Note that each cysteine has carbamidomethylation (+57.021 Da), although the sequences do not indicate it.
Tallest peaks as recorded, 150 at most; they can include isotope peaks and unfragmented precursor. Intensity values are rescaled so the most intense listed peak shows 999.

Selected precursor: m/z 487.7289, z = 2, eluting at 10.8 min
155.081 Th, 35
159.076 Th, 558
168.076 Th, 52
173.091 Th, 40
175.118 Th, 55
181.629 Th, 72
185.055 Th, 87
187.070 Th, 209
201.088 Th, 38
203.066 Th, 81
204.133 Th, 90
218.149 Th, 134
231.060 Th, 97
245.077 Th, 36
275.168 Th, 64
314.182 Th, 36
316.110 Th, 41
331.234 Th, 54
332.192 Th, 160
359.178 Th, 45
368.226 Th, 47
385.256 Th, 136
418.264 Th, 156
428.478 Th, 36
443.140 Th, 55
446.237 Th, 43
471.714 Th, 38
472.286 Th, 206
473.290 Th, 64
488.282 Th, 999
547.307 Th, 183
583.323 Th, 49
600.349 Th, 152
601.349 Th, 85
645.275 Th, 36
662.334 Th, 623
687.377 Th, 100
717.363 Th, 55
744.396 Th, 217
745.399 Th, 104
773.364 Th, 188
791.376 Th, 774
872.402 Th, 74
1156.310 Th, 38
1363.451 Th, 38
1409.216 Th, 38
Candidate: DDGSQSPIR (0.99)
Chemical formula: C38H63N13O17 | Calculated mass: 973.4465 Da | Precursor mass error: -3.3 ppm | Intensity explained: 21% | Bond coverage: 6 of 8 | Stretches of unproven order: P7-I8
Assigned peaks: y1 at 175.118, y3 at 385.256, y4 at 472.286, y5 at 600.349, y6 at 687.377, y7 at 744.396, b2 at 231.060, y3-NH3 at 368.226, y5-NH3 at 583.323, a2 at 203.066, y4 isotope at 473.290, y5 isotope at 601.349, y7 isotope at 745.399

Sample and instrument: Organism: Saccharomyces cerevisiae. Vacuole isolation from stationary-phase cells; digestion with the Preomics iST kit; label-free DDA on an Orbitrap Eclipse with FAIMS (-45/-65 V); Proteome Discoverer search against UniProt yeast, 1% FDR. Protease for the digest: trypsin. Acquired on Orbitrap Eclipse with HCD.